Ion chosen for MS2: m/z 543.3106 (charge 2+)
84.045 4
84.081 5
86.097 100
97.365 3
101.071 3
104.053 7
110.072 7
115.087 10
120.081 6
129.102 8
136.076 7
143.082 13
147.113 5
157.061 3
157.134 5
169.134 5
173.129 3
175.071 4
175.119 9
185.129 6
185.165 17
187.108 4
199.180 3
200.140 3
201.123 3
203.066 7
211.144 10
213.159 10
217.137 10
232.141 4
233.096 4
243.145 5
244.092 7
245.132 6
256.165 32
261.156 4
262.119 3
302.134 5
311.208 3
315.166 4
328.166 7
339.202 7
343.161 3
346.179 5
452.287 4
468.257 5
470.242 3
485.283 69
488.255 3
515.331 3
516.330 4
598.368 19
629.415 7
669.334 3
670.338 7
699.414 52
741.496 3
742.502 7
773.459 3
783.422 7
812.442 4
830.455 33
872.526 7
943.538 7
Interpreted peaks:
ion	m/z
y1	175.119
y2	232.141
y5	485.283
y5^2+	243.145
y6	598.368
y7	699.414
y8	830.455
y9	943.538
b2	143.082
b3	256.165
b5	488.255
y5-NH3	468.257
y8-H2O	812.442
b5-H2O	470.242
a2	115.087
internal AL-CO	157.134
internal AL	185.129
internal LP	211.144
internal LM-CO	217.137
internal MT	233.096
internal LM	245.132
internal LMT-H2O	328.166
internal LMT	346.179
L/I immonium	86.097
M immonium	104.053
Proposed peptides:
  AALMTLPGVGR	high
Elemental formula: C47H84N14O13S
Matched intensity: 68%
Bonds covered: 7 of 10
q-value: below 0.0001
Precursor neutral mass: 1084.607 Da

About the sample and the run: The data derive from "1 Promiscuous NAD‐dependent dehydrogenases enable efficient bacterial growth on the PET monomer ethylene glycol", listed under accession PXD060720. The analysed material came from Paracoccus denitrificans SD1. The sample: material: cells. Digestion: trypsin. Fragment spectra were generated by HCD and measured on Orbitrap Exploris 480.